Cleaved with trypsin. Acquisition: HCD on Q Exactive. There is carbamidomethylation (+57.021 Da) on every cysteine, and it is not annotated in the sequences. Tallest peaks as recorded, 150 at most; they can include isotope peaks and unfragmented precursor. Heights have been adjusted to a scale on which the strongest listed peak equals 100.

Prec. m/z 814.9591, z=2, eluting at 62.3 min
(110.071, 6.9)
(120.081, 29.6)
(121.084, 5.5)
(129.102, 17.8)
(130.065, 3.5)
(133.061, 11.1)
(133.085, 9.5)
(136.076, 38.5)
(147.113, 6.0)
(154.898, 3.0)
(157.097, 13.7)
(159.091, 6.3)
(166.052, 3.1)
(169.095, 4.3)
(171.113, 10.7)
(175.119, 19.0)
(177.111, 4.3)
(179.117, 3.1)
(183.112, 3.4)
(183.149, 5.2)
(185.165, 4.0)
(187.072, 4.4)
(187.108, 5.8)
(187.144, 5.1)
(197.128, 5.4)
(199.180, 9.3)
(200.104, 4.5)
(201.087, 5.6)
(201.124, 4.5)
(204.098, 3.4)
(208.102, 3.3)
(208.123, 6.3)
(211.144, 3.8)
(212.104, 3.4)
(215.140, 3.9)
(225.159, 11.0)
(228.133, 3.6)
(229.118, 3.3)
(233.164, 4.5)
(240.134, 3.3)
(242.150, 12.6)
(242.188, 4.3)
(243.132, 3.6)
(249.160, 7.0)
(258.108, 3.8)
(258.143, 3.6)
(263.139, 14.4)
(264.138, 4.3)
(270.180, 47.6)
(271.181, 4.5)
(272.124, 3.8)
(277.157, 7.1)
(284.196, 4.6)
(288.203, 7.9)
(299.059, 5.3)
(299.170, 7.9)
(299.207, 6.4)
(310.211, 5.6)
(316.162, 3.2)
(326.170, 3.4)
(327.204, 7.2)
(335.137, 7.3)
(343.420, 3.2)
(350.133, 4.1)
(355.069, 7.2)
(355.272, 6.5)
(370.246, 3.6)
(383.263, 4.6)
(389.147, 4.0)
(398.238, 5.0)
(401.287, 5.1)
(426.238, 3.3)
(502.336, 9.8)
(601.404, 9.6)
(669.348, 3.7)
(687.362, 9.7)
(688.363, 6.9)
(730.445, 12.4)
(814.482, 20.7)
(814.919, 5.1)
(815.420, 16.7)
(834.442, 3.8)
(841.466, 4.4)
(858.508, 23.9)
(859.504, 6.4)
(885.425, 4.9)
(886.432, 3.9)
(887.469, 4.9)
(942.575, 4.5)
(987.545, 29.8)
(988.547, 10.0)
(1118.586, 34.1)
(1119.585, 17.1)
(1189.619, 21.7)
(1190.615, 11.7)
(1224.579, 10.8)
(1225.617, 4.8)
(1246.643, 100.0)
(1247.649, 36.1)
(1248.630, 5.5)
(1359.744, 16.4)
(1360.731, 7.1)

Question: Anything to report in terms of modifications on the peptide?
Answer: Negative.

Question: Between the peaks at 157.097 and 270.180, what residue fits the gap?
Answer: The observed gap, 113.083, agrees with the residue mass of leucine or isoleucine (L/I), 113.084.

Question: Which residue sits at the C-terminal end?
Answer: R, arginine.

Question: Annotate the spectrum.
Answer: y1 175.119, y2 288.203, y3 401.287, y4 502.336, y5 601.404, y6 730.445, y7 858.508, y8 987.545, y9 1118.586, y10 1189.619, y11 1246.643, y12 1359.744, b2 157.097, b3 270.180, b4 383.263, a2 129.102, a3 242.188, a4 355.272, int(GI) 171.113, int(VT-H2O) 183.112, int(TL-CO) 187.144, int(TL-H2O) 197.128, int(VT) 201.124, int(TL) 215.140, int(EV) 229.118, int(IGA) 242.150, int(EQ) 258.108, int(GII) 284.196, int(MEQ) 389.147, b3 isotope 271.181, y7 isotope 859.504, y8 isotope 988.547, y9 isotope 1119.585, y10 isotope 1190.615, y11 isotope 1247.649

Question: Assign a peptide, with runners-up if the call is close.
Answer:
* VGIIGAMEQEVTLLR (99%)

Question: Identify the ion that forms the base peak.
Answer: At m/z 1246.643 the ion is y11, which denotes the last 11 residues (GAMEQEVTLLR), charge 1+.